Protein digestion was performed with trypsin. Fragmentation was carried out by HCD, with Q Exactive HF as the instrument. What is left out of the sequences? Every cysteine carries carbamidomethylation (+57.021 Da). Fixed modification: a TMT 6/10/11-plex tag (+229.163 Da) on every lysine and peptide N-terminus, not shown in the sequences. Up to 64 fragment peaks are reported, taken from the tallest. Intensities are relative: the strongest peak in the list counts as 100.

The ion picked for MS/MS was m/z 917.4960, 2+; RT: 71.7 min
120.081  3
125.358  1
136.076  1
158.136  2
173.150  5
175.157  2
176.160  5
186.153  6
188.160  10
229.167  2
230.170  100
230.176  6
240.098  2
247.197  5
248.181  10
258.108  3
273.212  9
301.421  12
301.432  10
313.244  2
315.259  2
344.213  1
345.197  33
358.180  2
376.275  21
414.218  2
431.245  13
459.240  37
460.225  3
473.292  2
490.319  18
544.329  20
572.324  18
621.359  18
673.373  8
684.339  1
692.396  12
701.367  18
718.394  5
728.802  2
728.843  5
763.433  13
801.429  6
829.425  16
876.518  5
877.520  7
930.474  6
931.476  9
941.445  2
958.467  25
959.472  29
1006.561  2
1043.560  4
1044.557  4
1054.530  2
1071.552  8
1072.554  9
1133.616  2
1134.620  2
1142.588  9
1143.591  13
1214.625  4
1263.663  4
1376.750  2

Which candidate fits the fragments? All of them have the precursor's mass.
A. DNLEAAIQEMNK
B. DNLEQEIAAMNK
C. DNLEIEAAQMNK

Candidate B, DNLEQEIAAMNK.

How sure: 0.99
Interpreted peaks:
| m/z | ion |
|---|---|
| 230.170 | tag ion |
| 240.098 | internal EQ-H2O |
| 258.108 | internal EQ |
| 345.197 | b1 |
| 376.275 | y1 |
| 431.245 | a2 |
| 459.240 | b2 |
| 473.292 | y2-NH3 |
| 490.319 | y2 |
| 544.329 | a3 |
| 572.324 | b3 |
| 621.359 | y3 |
| 673.373 | a4 |
| 684.339 | b4-NH3 |
| 692.396 | y4 |
| 701.367 | b4 |
| 763.433 | y5 |
| 801.429 | a5 |
| 829.425 | b5 |
| 876.518 | y6 |
| 930.474 | a6 |
| 941.445 | b6-NH3 |
| 958.467 | b6 |
| 959.472 | b6 M+1 |
| 1043.560 | a7 |
| 1044.557 | a7 M+1 |
| 1054.530 | b7-NH3 |
| 1071.552 | b7 |
| 1072.554 | b7 M+1 |
| 1133.616 | y8 |
| 1134.620 | y8 M+1 |
| 1142.588 | b8 |
| 1143.591 | b8 M+1 |